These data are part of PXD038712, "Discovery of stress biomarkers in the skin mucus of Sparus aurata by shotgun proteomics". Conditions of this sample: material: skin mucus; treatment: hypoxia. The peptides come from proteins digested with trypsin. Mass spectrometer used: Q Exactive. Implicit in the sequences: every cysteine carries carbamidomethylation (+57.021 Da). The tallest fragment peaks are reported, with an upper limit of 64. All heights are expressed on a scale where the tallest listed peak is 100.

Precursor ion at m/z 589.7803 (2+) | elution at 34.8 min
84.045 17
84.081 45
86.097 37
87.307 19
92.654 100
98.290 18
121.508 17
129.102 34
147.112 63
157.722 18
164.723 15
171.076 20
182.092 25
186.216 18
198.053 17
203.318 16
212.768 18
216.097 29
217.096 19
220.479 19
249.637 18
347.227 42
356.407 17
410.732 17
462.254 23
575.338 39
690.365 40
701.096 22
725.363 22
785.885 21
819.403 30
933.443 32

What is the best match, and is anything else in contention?
GSTNEDLDSLK
P(correct): 99%
Lower-ranked matches: nothing close

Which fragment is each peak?
y1: 147.112
y3: 347.227
y4: 462.254
y5: 575.338
y6: 690.365
y7: 819.403
y8: 933.443
y1-H2O: 129.102
immonium E-H2O: 84.045
immonium K-NH3: 84.081
immonium L/I: 86.097

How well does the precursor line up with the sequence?
Error -0.2 ppm vs. calculated m/z 589.7804.